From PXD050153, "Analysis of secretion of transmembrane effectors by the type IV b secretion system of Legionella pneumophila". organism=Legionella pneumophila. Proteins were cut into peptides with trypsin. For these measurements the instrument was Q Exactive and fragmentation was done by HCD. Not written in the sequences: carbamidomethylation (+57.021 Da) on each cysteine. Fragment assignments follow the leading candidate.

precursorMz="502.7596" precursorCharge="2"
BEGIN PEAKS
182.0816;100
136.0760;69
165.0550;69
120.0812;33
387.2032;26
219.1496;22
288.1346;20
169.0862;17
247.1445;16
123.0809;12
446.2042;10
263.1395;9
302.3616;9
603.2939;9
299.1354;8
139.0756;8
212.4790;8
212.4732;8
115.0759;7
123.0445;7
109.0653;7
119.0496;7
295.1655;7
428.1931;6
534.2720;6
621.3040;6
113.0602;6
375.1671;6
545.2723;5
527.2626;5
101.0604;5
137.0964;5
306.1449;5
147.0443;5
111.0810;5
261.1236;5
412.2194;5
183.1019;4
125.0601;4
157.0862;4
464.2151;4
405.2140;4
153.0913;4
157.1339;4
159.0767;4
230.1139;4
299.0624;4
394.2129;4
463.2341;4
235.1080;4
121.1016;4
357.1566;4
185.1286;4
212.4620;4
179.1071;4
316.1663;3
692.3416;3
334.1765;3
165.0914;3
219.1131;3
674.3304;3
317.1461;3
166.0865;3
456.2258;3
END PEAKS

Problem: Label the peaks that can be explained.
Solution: Imm-F = 120.0812, Imm-Y = 136.0760, internal-AI-CO = 157.1339, internal-SA = 159.0767, y1 = 182.0816, internal-AI = 185.1286, a2 = 219.1496, internal-ASA = 230.1139, internal-FS = 235.1080, b2 = 247.1445, internal-FSA-H2O = 288.1346, y2 = 295.1655, internal-FSA = 306.1449, internal-VFS-H2O = 316.1663, internal-SASA = 317.1461, internal-VFS = 334.1765, b3 = 394.2129, internal-VFSA = 405.2140, b4-H2O = 463.2341, b5-H2O = 534.2720, b6-H2O = 621.3040, b7-H2O = 692.3416

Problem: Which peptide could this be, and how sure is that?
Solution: {"FVFSASAIY": 0.95}

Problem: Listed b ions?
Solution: b2 and b3.

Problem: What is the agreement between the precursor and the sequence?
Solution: Theoretical m/z = 502.7580, thus error = +3.1 ppm.

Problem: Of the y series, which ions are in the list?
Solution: y1 and y2.